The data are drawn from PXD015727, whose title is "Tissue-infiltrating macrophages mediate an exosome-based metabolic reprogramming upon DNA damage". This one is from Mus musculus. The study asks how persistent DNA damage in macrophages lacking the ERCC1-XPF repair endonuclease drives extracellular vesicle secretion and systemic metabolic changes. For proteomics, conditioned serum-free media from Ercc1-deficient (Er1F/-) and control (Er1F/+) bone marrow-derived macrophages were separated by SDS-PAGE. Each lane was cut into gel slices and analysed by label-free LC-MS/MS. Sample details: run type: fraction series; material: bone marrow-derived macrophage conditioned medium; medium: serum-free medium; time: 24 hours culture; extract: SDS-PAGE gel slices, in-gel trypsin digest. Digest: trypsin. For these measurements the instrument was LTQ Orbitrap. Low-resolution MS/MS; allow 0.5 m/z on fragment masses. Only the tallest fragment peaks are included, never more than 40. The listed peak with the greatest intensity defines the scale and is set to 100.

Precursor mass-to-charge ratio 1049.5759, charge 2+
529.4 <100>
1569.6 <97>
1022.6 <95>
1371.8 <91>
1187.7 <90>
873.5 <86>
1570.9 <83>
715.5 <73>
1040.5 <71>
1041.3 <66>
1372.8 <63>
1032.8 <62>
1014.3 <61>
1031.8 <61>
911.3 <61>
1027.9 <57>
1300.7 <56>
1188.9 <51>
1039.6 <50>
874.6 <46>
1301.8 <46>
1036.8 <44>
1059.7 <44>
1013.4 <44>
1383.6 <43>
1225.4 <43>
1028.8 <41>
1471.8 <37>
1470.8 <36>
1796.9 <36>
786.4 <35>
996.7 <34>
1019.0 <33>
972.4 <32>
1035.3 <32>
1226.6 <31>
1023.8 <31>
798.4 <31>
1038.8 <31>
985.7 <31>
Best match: KLAEWVAIQSVSAWPEKR
Reliability: confident
Modified residues: none; Molecular formula: C97H152N26O26; Monoisotopic mass: 2097.1371 Da; Matched intensity: 50%; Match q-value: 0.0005; Neutral mass: 2097.137 Da; Residues the ladder does not order: L2-W5, P15-R18
Explained peaks:
- 529.4: y4
- 715.5: y5
- 786.4: y6
- 798.4: b7
- 873.5: y7
- 874.6: y7 iso1
- 972.4: y8
- 985.7: y17++
- 1039.6: b9
- 1040.5: precursor-H2O++
- 1059.7: y9
- 1187.7: y10
- 1188.9: y10 iso1
- 1300.7: y11
- 1301.8: y11 iso1
- 1371.8: y12
- 1372.8: y12 iso1
- 1470.8: y13
- 1471.8: y13 iso1